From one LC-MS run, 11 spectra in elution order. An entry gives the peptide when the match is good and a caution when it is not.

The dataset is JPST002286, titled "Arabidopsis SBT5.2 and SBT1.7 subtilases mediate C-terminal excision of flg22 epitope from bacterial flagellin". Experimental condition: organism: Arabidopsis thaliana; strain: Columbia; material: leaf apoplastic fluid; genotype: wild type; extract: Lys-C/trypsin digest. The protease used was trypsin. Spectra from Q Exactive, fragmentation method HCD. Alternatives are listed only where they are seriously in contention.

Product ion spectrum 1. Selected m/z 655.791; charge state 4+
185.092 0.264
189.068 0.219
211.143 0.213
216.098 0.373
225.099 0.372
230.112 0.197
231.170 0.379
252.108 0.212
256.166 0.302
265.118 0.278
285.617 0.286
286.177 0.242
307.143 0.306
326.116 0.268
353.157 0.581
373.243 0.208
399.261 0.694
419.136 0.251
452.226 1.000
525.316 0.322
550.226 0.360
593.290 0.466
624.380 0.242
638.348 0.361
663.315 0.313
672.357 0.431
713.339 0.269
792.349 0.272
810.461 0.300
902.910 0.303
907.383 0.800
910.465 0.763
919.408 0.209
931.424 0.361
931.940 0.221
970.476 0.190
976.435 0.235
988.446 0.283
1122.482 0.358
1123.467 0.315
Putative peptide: QSGGGNSGGGGGGGRPC[+57.0215]YSC[+57.0215]GEVGHLAK
Est. probability: 0.90
Monoisotopic mass: 2619.1303 Da
Fragment matches: b2 (216.098); y18^2 (931.424); y5 (525.316); y17^2 (902.910); y20^2 (988.446); y6 (624.380); y9 (970.476)

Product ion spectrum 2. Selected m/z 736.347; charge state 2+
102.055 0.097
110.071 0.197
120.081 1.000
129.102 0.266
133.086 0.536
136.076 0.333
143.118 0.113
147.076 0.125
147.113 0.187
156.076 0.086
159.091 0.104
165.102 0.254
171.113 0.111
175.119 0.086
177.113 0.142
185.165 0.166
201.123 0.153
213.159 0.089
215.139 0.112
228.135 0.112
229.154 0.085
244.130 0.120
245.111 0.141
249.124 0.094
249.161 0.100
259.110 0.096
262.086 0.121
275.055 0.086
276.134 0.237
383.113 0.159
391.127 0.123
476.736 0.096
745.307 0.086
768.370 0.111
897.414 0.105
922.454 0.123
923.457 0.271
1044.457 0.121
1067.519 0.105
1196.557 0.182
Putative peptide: FQEGLEC[+57.0215]GGAYLK
Est. probability: 0.90
Monoisotopic mass: 1470.6813 Da
Fragment matches: immonium F (120.081); immonium Y (136.076); y1-H2O (129.102); b2 (276.134); y1 (147.113); y11 (1196.557); y7 (768.370); y8 (897.414); y10 (1067.519); immonium E (102.055); b2-NH3 (259.110)

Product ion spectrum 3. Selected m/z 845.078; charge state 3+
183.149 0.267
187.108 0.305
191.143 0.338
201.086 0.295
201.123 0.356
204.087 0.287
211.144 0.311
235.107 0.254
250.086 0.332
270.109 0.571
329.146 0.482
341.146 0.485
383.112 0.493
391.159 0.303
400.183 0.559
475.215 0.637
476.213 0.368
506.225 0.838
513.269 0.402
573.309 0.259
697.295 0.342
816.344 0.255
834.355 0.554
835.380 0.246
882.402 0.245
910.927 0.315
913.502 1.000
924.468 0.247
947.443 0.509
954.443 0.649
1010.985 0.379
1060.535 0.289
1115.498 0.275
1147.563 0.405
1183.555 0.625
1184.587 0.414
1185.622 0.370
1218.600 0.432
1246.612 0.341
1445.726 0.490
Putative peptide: AEQALLSGC[+57.0215]SAGGLASILHC[+57.0215]DQFK
Est. probability: 0.99
Monoisotopic mass: 2532.2101 Da
Fragment matches: y18^2 (954.443); b4 (400.183); y6 (834.355); y7 (947.443); y13 (1445.726); b3 (329.146); y10 (1218.600); y9 (1147.563); b5 (513.269); y19^2 (1010.985); y5 (697.295); y17^2 (910.927); b2 (201.086); y8 (1060.535); y6-H2O (816.344)

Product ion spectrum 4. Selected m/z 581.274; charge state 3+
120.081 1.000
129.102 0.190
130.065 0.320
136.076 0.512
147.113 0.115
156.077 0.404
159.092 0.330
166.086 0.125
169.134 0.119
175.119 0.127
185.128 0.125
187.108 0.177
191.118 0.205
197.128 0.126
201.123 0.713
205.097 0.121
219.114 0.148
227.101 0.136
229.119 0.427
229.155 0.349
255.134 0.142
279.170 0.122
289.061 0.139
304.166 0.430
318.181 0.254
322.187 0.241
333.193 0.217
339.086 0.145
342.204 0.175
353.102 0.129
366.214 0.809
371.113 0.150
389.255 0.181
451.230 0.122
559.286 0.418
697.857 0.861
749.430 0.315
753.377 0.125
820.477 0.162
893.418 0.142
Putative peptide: DLYDSIAAGNYPEWK
Est. probability: 0.90
Monoisotopic mass: 1740.7995 Da
Fragment matches: a2 (201.123); immonium Y (136.076); b2 (229.119); y4 (559.286); immonium W (159.092); y2 (333.193); y1-H2O (129.102); y7 (893.418); y1 (147.113)

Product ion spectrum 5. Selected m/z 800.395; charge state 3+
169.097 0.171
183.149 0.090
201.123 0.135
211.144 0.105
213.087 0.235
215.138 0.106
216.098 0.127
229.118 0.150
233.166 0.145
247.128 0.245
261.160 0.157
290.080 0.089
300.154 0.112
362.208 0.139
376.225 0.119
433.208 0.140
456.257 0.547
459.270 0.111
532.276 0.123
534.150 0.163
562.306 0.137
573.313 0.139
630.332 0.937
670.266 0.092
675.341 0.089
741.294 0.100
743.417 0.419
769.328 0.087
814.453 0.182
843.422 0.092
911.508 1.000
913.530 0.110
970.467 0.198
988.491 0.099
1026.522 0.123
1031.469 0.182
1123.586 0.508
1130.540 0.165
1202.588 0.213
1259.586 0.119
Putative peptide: LGFDLESVASQEPDPALGNGGLGR
Est. probability: 0.90
Monoisotopic mass: 2398.1765 Da
Fragment matches: y10 (911.508); y7 (630.332); y10^2 (456.257); y12 (1123.586); y8 (743.417); internal PD (213.087); y9 (814.453); internal PA (169.097); b11-NH3 (1130.540); internal DL (229.118); b4 (433.208); y6 (573.313); internal DL-CO (201.123); internal SQ (216.098); b12-NH3 (1259.586); y5 (459.270); b8-H2O (843.422); b6 (675.341)

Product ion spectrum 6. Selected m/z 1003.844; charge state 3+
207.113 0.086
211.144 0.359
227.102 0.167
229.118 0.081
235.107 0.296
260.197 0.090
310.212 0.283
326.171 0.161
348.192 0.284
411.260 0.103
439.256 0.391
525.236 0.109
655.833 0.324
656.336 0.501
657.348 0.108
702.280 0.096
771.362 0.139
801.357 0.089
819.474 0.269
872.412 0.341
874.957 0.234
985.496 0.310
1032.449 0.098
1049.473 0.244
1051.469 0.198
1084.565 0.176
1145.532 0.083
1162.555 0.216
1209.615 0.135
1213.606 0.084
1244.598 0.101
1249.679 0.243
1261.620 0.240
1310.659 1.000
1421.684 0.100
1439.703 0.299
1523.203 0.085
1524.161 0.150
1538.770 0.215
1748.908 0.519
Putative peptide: YAIIC[+57.0215]QENGLVPIVEPEVLTDGSHDIK
Est. probability: 0.99
Monoisotopic mass: 3008.5165 Da
Fragment matches: y12 (1310.659); y16 (1748.908); y6 (656.336); internal PIVE (439.256); internal PI (211.144); y8 (872.412); y12^2 (655.833); y9 (985.496); y13 (1439.703); b2 (235.107); b3 (348.192); internal LVP (310.212); b9 (1049.473); b11 (1261.620); y16^2 (874.957); b10 (1162.555); y14 (1538.770); y10 (1084.565); internal EP (227.102); internal VEP (326.171); y7 (771.362); b11-NH3 (1244.598); y13-H2O (1421.684); b9-NH3 (1032.449); y2 (260.197); a2 (207.113); y11 (1213.606); b10-NH3 (1145.532); internal VE (229.118)

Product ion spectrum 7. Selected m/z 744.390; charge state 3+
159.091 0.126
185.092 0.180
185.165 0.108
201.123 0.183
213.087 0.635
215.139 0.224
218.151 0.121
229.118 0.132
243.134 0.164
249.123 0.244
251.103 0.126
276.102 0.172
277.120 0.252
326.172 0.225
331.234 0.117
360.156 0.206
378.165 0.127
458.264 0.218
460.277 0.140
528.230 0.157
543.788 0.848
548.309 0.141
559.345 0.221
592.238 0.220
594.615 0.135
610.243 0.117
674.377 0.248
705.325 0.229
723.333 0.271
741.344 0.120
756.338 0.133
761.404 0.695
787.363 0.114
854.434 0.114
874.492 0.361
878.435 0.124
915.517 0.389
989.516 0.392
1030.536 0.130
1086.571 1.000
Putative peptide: LEELGNMLTSLDPGDSIVVTK
Est. probability: 0.60
Runners-up: another sequence or form, 0.40
Fragment matches: y9 (915.517); a2 (215.139); y9^2 (458.264); b2 (243.134); y10 (1030.536); b7 (787.363)

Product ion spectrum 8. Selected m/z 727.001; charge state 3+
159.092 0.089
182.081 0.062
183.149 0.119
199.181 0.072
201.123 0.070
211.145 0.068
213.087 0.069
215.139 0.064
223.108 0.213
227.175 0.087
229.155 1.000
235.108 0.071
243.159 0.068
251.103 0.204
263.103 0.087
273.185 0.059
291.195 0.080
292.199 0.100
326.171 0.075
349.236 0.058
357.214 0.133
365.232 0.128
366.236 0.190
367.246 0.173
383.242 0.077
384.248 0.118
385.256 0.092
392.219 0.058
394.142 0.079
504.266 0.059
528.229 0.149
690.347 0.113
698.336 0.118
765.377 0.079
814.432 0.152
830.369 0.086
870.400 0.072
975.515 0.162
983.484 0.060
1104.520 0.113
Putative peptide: MSNYDTDVFMPIFDDIQK
Est. probability: 0.60
Runners-up: another sequence or form, 0.40
Fragment matches: y8 (975.515); y6 (765.377)

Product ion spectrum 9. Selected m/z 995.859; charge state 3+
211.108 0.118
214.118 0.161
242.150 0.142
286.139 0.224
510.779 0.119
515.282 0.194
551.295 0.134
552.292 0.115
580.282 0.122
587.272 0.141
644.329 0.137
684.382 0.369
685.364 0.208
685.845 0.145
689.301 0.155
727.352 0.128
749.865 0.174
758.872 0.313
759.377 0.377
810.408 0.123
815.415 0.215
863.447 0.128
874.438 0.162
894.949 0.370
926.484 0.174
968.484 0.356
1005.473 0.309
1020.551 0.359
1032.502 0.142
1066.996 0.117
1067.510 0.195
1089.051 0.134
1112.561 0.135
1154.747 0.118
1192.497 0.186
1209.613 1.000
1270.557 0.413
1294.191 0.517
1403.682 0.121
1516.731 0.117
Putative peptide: EVGLPPGVLNVLTGFGSEAGAPLASHPGVDK
Est. probability: 0.60
Runners-up: another sequence or form, 0.40
Fragment matches: y27^2 (1294.191); y10 (1020.551); b3 (286.139); y5 (515.282); y8 (810.408); y10^2 (510.779); b2-H2O (211.108)

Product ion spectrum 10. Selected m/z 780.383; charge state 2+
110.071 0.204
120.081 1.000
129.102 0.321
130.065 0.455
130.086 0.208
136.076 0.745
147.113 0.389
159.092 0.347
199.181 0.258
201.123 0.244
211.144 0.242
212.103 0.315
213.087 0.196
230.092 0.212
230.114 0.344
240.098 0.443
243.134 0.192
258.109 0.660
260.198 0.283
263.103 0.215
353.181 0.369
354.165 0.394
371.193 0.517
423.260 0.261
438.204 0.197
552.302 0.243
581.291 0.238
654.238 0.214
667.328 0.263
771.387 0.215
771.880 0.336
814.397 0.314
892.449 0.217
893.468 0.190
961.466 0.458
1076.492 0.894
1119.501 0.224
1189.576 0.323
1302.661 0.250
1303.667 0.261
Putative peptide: QELIDFFDEYIK
Est. probability: 0.99
Monoisotopic mass: 1558.7555 Da
Fragment matches: immonium F (120.081); y8 (1076.492); immonium Y (136.076); b2 (258.109); b3 (371.193); y7 (961.466); b2-H2O (240.098); b3-NH3 (354.165); y1 (147.113); b3-H2O (353.181); a2 (230.114); y9 (1189.576); y1-H2O (129.102); y6 (814.397); y2 (260.198); y5 (667.328); y10+i (1303.667); y3 (423.260); y10 (1302.661); y4 (552.302); b5-H2O (581.291); b9-H2O (1119.501); parent-H2O^2 (771.387); internal DF (263.103); y1-NH3 (130.086); internal EL (243.134)

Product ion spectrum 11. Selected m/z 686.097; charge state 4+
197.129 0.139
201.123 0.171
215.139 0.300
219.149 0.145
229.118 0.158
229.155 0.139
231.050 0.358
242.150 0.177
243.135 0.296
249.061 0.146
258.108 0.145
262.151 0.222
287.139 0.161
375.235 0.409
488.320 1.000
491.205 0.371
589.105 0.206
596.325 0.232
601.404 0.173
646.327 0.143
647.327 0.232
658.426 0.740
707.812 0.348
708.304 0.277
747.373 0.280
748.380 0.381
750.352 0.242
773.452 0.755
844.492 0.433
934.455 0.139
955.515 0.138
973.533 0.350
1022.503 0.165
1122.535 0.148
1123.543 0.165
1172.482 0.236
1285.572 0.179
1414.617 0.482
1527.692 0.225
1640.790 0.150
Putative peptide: IENEEGLTHFDEILQEADGIILSR
Est. probability: 0.99
Monoisotopic mass: 2740.3556 Da
Fragment matches: y4 (488.320); y7 (773.452); y6 (658.426); b12 (1414.617); y8 (844.492); y3 (375.235); y9 (973.533); b12^2 (707.812); a2 (215.139); b2 (243.135); b13 (1527.692); y2 (262.151); b11 (1285.572); internal LQ (242.150); y5 (601.404); internal LS (201.123); b14 (1640.790); internal QE (258.108); y9-H2O (955.515)